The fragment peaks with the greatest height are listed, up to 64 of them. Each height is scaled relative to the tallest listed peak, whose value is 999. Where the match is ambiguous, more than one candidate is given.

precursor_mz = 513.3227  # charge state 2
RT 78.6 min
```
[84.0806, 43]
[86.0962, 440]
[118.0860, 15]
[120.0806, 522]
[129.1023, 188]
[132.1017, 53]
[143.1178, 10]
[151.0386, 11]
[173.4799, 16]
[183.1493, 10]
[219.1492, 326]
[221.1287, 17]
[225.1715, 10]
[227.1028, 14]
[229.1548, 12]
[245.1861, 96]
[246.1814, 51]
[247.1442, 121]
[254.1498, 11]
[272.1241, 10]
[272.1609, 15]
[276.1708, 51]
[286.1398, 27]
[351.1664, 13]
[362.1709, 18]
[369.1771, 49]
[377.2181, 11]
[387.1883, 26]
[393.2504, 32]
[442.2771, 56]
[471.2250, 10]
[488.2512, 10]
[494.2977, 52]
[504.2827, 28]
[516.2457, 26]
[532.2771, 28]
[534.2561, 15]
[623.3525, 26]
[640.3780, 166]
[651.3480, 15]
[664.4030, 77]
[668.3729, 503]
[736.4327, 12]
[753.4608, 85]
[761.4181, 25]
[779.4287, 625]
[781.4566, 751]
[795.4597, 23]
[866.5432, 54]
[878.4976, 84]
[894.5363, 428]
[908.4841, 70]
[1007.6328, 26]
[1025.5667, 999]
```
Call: RLTAPEILL
ID confidence: 0.99
Mods: none
Formula: C47H84N12O13
Calculated monoisotopic mass: 1024.6281 Da
Intensity explained: 41%
Cleavages seen: 4 of 8
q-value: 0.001
Protein match: Tribbles homolog 1 (TRIB1, Q96RU8)
Species: Homo sapiens
Measured neutral mass: 1024.631 Da
Stretches of unproven order: R1-A4, P5-E6
Assignments: [(132.10, "y1"), (245.19, "y2"), (442.28, "b4"), (668.37, "b6"), (781.46, "b7"), (894.54, "b8"), (651.35, "b6-NH3"), (640.38, "a6"), (753.46, "a7"), (866.54, "a8"), (86.10, "imm(L/I)")]
Probably co-isolated: FVDGLTFKV (2+, m/z 513.29): y1 118.09, y2 246.18, b2 247.14, b3 362.17, y3 393.25, y4 494.30, b5 532.28, y6 664.40, y7 779.43, y8 878.50, b8 908.48

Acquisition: The sample was sourced from Homo sapiens. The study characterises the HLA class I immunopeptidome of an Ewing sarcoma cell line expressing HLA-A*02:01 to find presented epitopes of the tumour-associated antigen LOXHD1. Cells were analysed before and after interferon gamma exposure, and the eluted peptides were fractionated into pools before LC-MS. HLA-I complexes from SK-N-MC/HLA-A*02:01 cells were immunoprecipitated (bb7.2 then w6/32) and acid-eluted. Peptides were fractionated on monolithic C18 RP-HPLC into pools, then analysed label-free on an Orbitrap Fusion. Experimental condition: run type: fraction series; strain: SK-N-MC expressing HLA-A*02:01; material: cells; health: Ewing sarcoma; treatment: untreated; extract: HLA class I peptides (bb7.2 immunoprecipitation); fraction: 10. Enzyme field: none; sample not digested. The experiment used Orbitrap Fusion as its mass spectrometer.